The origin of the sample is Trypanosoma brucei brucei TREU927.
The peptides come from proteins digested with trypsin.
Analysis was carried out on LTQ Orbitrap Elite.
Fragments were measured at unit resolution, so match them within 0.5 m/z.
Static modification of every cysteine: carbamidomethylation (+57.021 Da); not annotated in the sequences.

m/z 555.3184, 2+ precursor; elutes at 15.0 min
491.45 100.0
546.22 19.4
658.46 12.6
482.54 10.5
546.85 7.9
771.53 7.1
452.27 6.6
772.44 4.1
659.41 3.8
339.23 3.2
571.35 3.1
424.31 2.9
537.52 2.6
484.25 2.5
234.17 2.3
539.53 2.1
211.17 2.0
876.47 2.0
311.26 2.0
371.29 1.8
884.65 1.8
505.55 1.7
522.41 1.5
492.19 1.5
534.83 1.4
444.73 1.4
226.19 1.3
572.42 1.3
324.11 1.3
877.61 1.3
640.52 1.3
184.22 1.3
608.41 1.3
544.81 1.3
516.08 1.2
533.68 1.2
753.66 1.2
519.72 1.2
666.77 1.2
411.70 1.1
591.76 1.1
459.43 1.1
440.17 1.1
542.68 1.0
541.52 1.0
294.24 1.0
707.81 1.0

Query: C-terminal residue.
The residue is lysine (K).

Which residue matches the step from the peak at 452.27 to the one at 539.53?
Peak-to-peak difference 87.26; matches serine (S), residue mass 87.03.

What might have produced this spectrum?
GAPLLSSLHSK
Assignment confidence: secure, 99%

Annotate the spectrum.
* 234.17 = y2
* 339.23 = b4
* 424.31 = a5
* 452.27 = b5
* 482.54 = b10++ or y9-H2O++
* 484.25 = y4
* 491.45 = y9++
* 539.53 = b6
* 546.22 = precursor-H2O++
* 571.35 = y5
* 572.42 = y5 iso1
* 658.46 = y6
* 659.41 = y6 iso1
* 771.53 = y7
* 772.44 = y7 iso1